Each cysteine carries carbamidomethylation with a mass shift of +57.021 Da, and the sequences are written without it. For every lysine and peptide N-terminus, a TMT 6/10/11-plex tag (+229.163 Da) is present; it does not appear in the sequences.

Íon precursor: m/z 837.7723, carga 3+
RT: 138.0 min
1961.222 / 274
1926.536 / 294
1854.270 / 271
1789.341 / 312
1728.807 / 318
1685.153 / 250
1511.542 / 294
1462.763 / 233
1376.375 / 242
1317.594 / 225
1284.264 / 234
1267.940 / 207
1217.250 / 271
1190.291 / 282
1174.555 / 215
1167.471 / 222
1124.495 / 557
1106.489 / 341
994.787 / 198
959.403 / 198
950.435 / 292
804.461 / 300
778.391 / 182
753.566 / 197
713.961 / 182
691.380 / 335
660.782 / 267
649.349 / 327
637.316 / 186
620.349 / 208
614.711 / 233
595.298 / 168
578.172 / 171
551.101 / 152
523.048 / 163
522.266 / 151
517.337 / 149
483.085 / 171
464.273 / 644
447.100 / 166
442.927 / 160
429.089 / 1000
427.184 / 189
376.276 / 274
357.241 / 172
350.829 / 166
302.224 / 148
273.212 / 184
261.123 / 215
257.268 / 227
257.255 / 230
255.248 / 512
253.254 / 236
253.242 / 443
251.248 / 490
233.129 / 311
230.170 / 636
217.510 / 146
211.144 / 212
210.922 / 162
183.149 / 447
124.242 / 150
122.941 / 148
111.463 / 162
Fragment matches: y(1) +K at 376.276, y(3) +DE at 620.349, y(4) +A at 691.380, y(5) +I at 804.461, b(2) +AY at 464.273, b(4) +AN at 649.349, b(5) +E at 778.391, b(7) +GD at 950.435, b(9) +SS at 1124.495, b(9)-H2O at 1106.489, b(11)-NH3 at 1317.594, a(1) at 273.212, tag ion at 230.170
Plausible peptides:
1. AYANEGDSSLPYPIIADEK, probability 0.99
Theoretical neutral mass: 2510.2946 Da
Precursor mass error: +0.2 ppm
Share of listed intensity explained: 26%
Bonds covered: 9 of 18
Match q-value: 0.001
Protein's organism: Cyprinodon variegatus
Neutral mass: 2510.295 Da
Stretches of unproven order: A1-Y2, A3-N4, G6-D7, L10-I14, D17-E18

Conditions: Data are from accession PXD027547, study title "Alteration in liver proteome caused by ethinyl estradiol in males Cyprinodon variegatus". Taxonomy: Cyprinodon variegatus. Sample details: run type: fraction series; material: liver; sex: male; TMT mix: 5 ethinyl estradiol 100 ng/L pools and 5 solvent control (DMSO) pools; time: 7 days exposure. The sample was digested using trypsin. Tandem mass spectra were obtained on LTQ Orbitrap Elite.